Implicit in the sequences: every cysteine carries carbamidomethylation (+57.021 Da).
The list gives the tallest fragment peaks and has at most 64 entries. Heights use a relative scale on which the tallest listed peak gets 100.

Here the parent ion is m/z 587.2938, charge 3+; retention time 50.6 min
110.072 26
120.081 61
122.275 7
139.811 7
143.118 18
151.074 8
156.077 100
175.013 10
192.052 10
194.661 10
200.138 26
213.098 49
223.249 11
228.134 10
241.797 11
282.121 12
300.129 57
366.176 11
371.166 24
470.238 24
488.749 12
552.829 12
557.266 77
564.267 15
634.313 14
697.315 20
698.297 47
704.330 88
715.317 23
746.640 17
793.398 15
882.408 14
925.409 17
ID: QDKDDIINIFSVASGH at M+1 - 0.90
Molecular formula: C76H119N21O27 | Calculated mass: 1757.8584 Da | Share of listed intensity explained: 76% | Bond coverage: 8 of 15 | Protein: UDP-glucose:glycoprotein glucosyltransferase 1 (UGGT1, Q9NYU2) | Location: 1250-1265 | Order taken from the database: Q1-I6, I7-I9
Fragment annotation: 110.07 = H immonium, 120.08 = F immonium, 156.08 = y1, 200.14 = int(IN-28), 213.10 = y2, 228.13 = int(IN), 282.12 = y3-18, 300.13 = y3, 371.17 = y4, 470.24 = y5, 557.27 = y6, 697.32 = b6-18, 698.30 = b6-17, 704.33 = y7, 715.32 = b6, 793.40 = b15-18^2

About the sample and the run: The biological material was derived from Homo sapiens. Fragmented using HCD.